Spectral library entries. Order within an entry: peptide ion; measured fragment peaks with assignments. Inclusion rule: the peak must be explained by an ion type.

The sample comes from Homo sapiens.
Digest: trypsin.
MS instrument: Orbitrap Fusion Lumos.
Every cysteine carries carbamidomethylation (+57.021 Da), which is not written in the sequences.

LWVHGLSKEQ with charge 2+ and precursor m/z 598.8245
300.171; I=100 "b2+"
798.411; I=89 "y7+"
399.709; I=71 "y7++"
661.351; I=71 "y6+"
272.176; I=41 "a2+"
147.077; I=39 "y1+"
897.479; I=37 "y8+"
449.243; I=37 "y8++"
110.072; I=29 "immonium H"
258.109; I=23 "y2-H2O+"
491.245; I=21 "y4+"
237.135; I=16 "int VH"
130.049; I=16 "y1-NH3+"
542.283; I=16 "y9++"
536.299; I=15 "b4+"
216.134; I=15 "int SK"
1032.562; I=13 "b9-H2O+"
706.404; I=12 "b6+"
404.213; I=11 "y3+"
604.330; I=10 "y5+"
593.320; I=10 "b5+"
508.304; I=10 "a4+"
921.532; I=9 "b8+"
399.239; I=9 "b3+"
209.140; I=8 "int VH-CO"
793.436; I=8 "b7+"
308.172; I=8 "int HGL"
1050.574; I=7 "b9+"
525.791; I=7 "b9++"
780.400; I=7 "y7-H2O+"
276.119; I=7 "y2+"
386.241; I=6 "int GLSK"
781.391; I=6 "y7-NH3+"
195.087; I=6 "int HG"
159.092; I=5 "immonium W"
589.821; I=5 "precursor-H2O++"
678.408; I=5 "a6+"
395.204; I=5 "int HGLS"
644.328; I=5 "y6-NH3+"
423.211; I=5 "int WVH"
775.430; I=5 "b7-H2O+"
294.156; I=4 "y5-NH3++"
391.199; I=4 "y7-NH3++"
1083.563; I=4 "y9+"
Confidence: firm

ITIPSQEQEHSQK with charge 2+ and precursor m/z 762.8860
599.278; I=100 "y10++"
1197.549; I=100 "y10+"
215.139; I=24 "b2+"
197.128; I=22 "b2-H2O+"
655.820; I=18 "y11++"
310.213; I=18 "b3-H2O+"
1100.497; I=15 "y9+"
590.272; I=13 "y10-H2O++"
187.144; I=10 "a2+"
885.401; I=10 "y7+"
499.263; I=9 "y4+"
550.753; I=8 "y9++"
362.202; I=7 "y3+"
1179.537; I=7 "y10-H2O+"
756.362; I=6 "y6+"
1013.470; I=5 "y8+"
1310.640; I=5 "y11+"
628.304; I=5 "y5+"
129.102; I=4 "y1-H2O+"
147.113; I=3 "y1+"
699.295; I=3 "int PSQEQE"
507.234; I=3 "y8++"
313.151; I=3 "int PSQ"
185.092; I=3 "int PS"
867.391; I=3 "y7-H2O+"
442.194; I=2 "int PSQE"
996.429; I=2 "y8-NH3+"
498.724; I=2 "y8-NH3++"
753.873; I=2 "precursor-H2O++"
275.172; I=2 "y2+"
647.316; I=2 "y11-NH3++"
295.141; I=2 "int PSQ-H2O"
110.071; I=2 "immonium H"
216.099; I=2 "int SQ"
646.820; I=2 "y11-H2O++"
706.344; I=2 "y12++"
570.250; I=2 "int PSQEQ"
541.748; I=2 "y9-H2O++"
130.086; I=2 "y1-NH3+"
1083.477; I=2 "y9-NH3+"
498.232; I=2 "y8-H2O++"
157.097; I=2 "int PS-CO"
1082.485; I=1 "y9-H2O+"
1411.682; I=1 "y12+"
258.144; I=1 "y2-NH3+"
101.071; I=1 "immonium Q"
Confidence: firm

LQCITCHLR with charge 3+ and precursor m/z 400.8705
686.339; I=100 "y5+"
246.127; I=47 "int CI-CO"
585.292; I=35 "y4+"
175.119; I=34 "y1+"
799.424; I=27 "y6+"
535.257; I=26 "y8-H2O++"
425.263; I=25 "y3+"
535.747; I=23 "y8-NH3++"
288.203; I=17 "y2+"
343.673; I=14 "y5++"
110.072; I=11 "immonium H"
480.228; I=9 "y7++"
471.718; I=9 "y7-NH3++"
242.150; I=8 "b2+"
133.043; I=7 "immonium C(cam)"
197.128; I=6 "int IT-H2O"
225.123; I=5 "b2-NH3+"
669.315; I=5 "y5-NH3+"
215.139; I=5 "int IT"
274.121; I=5 "int CI"
959.452; I=4 "y7+"
375.169; I=4 "int CIT"
385.154; I=4 "b3-NH3+"
293.150; I=4 "y4++"
158.092; I=4 "y1-NH3+"
Confidence: firm